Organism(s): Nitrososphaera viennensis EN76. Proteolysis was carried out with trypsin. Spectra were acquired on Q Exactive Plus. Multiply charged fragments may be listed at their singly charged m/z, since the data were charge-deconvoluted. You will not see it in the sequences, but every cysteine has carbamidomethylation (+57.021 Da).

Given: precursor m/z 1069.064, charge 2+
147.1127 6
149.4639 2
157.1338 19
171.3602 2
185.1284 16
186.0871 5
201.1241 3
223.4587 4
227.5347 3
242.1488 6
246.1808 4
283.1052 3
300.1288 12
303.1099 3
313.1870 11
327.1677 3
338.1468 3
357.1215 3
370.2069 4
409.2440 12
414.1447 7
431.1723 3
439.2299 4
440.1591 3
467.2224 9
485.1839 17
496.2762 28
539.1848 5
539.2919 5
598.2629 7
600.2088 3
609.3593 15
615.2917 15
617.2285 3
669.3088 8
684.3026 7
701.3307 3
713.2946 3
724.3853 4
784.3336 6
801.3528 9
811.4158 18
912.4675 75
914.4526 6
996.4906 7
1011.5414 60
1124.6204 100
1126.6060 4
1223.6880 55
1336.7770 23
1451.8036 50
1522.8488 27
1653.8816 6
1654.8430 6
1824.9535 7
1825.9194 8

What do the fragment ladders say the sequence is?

Precursor: m/z 1069.064; charge: 2+; neutral mass: 2136.113 Da.

With water plus a proton (19.018) as the starting point, the y ladder from the C-terminus reads:
y1 147.1127: +128.0949 = K
y2 246.1808: +99.0681 = V
y3 409.2440: +163.0632 = Y
y4 496.2762: +87.0322 = S
y5 609.3593: +113.0831 = L/I
y6 724.3853: +115.0260 = D
y7 811.4158: +87.0305 = S
y8 912.4675: +101.0517 = T
y9 1011.5414: +99.0739 = V
y10 1124.6204: +113.0790 = L/I
y11 1223.6880: +99.0676 = V
y12 1336.7770: +113.0890 = L/I
y13 1451.8036: +115.0266 = D
y14 1522.8488: +71.0452 = A
y15 1653.8816: +131.0328 = M
y17 1824.9535: +171.0719 = tentatively G + N, order unknown
Remaining mass between the last y ion and MH+: 312.17 = an unassigned stretch

b ladder, read from the N-terminal end, beginning with a proton (1.007):
b2 185.1284: +184.1211 = tentatively A + L/I, order unknown
b3 313.1870: +128.0586 = Q
b4 370.2069: +57.0199 = G
b6 615.2917: +245.0848 = tentatively M + N, order unknown
b? 801.3528: +186.0611 = tentatively W, or A + D, or E + G, order unknown
b? 914.4526: +113.0998 = L/I
b? 1126.6060: +212.1534 = tentatively L/I + V, order unknown

Between the cleavages of b 370.2069 and y 1653.8816, by the precursor mass: 114.04 = N

Partial sequence: [184.1211 Da]QGNMADLVLVTSDLSYVK. I and L are not distinguished.

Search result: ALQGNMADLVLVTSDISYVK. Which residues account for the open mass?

- AL: calculated 184.121, observed 184.1211
Peptide mass: 2136.114 Da (calculated).

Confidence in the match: almost certain, 99%
Fragment assignments:
m/z 147.1127: y1
m/z 157.1338: a2
m/z 185.1284: b2
m/z 186.0871: internal QG
m/z 201.1241: internal VT
m/z 242.1488: internal LQ
m/z 246.1808: y2
m/z 300.1288: internal QGN
m/z 303.1099: internal GNM
m/z 313.1870: b3
m/z 370.2069: b4
m/z 409.2440: y3
m/z 431.1723: internal QGNM
m/z 467.2224: b5-NH3
m/z 496.2762: y4
m/z 598.2629: b6-NH3
m/z 609.3593: y5
m/z 615.2917: b6
m/z 669.3088: b7-NH3
m/z 724.3853: y6
m/z 784.3336: b8-NH3
m/z 801.3528: b8
m/z 811.4158: y7
m/z 912.4675: y8
m/z 914.4526: b9
m/z 996.4906: b10-NH3
m/z 1011.5414: y9
m/z 1124.6204: y10
m/z 1126.6060: b11
m/z 1223.6880: y11
m/z 1336.7770: y12
m/z 1451.8036: y13
m/z 1522.8488: y14
m/z 1653.8816: y15
m/z 1824.9535: y17